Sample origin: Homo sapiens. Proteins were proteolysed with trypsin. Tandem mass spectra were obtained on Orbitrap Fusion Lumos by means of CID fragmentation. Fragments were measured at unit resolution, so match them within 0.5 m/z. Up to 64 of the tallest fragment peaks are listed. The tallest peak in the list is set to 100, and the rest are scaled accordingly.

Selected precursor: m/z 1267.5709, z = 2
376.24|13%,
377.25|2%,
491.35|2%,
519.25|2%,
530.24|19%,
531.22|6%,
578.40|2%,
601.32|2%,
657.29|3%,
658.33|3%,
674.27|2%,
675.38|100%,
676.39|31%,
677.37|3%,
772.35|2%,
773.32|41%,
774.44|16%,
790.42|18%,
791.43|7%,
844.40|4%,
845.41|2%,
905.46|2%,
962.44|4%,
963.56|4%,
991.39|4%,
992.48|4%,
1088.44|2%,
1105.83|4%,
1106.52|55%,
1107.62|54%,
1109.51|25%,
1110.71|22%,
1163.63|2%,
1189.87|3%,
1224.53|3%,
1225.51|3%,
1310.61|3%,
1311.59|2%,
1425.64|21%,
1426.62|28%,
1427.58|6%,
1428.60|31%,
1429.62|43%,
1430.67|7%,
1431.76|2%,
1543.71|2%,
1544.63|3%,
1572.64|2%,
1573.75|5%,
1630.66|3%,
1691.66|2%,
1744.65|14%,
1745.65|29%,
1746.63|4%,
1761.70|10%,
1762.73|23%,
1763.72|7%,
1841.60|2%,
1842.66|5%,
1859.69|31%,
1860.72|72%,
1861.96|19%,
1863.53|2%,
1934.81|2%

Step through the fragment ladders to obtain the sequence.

The precursor appears at m/z 1267.5709 with charge 2+; its neutral mass is 2533.127 Da.

With water plus a proton (19.018) as the starting point, the y ladder from the C-terminus reads:
y1 376.24: +357.22 = K(+229.16)
y2 491.35: +115.11 = D
y3 578.40: +87.05 = S
y4 675.38: +96.98 = P
y5 790.42: +115.04 = D
y6 905.46: +115.04 = D
y7 962.44: +56.98 = G
y8 1109.51: +147.07 = F
y9 1224.53: +115.02 = D
y11 1428.60: +204.07 = a gap that fits F + G, or G + M(+15.99) (order open)
y12 1543.71: +115.11 = D
y14 1761.70: +217.99 = a gap that fits A + F, or A + M(+15.99), or M + S (order open)
MH+ exceeds the last y ion by 772.43, corresponding to a gap that fits K(+229.16) + W, after taking off the terminal +229.16 (order open)

b ions: N-terminus first, starting mass one proton (1.007):
b? 530.24: +529.23 = a gap that fits H + Y, or N + W, after taking off the terminal +229.16 (order open)
b? 601.32: +71.08 = A
b? 773.32: +172.00 = a gap that fits A + T, or D + G (order open)
b? 844.40: +71.08 = A
b? 991.39: +146.99 = F
b? 1106.52: +115.13 = D
b? 1163.63: +57.11 = G
b? 1310.61: +146.98 = F
b? 1425.64: +115.03 = D
b? 1572.64: +147.00 = F
b? 1744.65: +172.01 = a gap that fits A + T, or D + G (order open)
b? 1859.69: +115.04 = D

The steps fix [529.23]A[172.00]AFDGFDFGDDPSDK(tmt), where a mass stands for residues that they leave open.

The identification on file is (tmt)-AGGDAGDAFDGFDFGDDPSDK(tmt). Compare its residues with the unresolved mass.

529.23: (tmt)-AGGD, 529.270 by calculation
172.00: GD, 172.048 by calculation
Calculated mass 2533.129 Da; observed 2533.127 Da.

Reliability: 99%
Annotation:
- 675.38: y4
- 1106.52: b10
- 773.32: b7
- 1428.60: y11
- 676.39: y4 13C
- 1859.69: b17
- 1109.51: y8
- 1110.71: y8 13C
- 1425.64: b13
- 530.24: b4
- 790.42: y5
- 774.44: b7 13C
- 1744.65: b16
- 376.24: y1
- 1761.70: y14
- 791.43: y5 13C
- 531.22: b4 13C
- 1842.66: b17-NH3
- 991.39: b9
- 844.40: b8
- 963.56: a9
- 962.44: y7
- 1310.61: b12
- 1544.63: a14
- 1224.53: y9
- 657.29: y4-H2O
- 1225.51: y9 13C
- 491.35: y2
- 601.32: b5
- 1543.71: y12
- 1572.64: b14
- 377.25: y1 13C
- 1311.59: b12 13C
- 578.40: y3
- 905.46: y6
- 1163.63: b11
- 1088.44: b10-H2O
- 845.41: b8 13C